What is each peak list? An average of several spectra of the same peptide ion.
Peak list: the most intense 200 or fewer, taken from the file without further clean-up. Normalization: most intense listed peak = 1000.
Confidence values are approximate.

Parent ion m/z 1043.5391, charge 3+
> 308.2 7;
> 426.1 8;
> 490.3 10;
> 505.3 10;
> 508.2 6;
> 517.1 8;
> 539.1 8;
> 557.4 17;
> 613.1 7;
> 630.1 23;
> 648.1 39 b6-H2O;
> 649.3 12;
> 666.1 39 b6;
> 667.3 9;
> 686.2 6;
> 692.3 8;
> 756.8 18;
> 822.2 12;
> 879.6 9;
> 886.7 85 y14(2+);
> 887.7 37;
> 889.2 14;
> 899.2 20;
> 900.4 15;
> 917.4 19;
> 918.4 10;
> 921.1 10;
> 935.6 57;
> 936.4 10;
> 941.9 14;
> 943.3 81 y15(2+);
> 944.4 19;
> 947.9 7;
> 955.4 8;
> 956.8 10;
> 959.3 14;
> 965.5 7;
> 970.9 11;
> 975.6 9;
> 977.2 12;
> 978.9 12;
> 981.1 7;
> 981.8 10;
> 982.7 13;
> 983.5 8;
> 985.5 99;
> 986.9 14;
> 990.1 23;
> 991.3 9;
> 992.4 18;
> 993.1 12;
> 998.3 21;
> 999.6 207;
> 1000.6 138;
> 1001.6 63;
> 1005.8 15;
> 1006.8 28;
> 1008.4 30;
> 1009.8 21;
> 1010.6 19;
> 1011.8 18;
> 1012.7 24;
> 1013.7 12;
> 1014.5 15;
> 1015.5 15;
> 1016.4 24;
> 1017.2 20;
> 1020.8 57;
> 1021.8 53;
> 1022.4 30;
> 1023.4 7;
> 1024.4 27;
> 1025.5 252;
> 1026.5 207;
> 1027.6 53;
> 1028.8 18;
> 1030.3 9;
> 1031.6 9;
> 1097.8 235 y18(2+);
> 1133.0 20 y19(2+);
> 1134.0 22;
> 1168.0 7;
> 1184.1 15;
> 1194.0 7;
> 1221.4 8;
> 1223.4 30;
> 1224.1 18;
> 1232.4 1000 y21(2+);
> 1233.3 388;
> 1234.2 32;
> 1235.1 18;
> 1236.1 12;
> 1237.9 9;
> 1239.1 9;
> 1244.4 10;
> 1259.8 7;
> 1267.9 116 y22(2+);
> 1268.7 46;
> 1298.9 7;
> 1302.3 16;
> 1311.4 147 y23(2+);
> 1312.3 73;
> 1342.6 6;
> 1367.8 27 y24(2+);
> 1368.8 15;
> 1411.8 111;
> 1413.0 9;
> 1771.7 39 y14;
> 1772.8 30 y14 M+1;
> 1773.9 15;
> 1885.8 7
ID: FC[Carbamidomethyl]SLSAPTAPLVIPYPQVWIHFVSNER (prob. 0.99)
Explained intensity: 38%

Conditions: The sample material stems from Rattus norvegicus. Method used for fragmentation: CID. Fragment masses are of low resolution, good to about 0.5 m/z.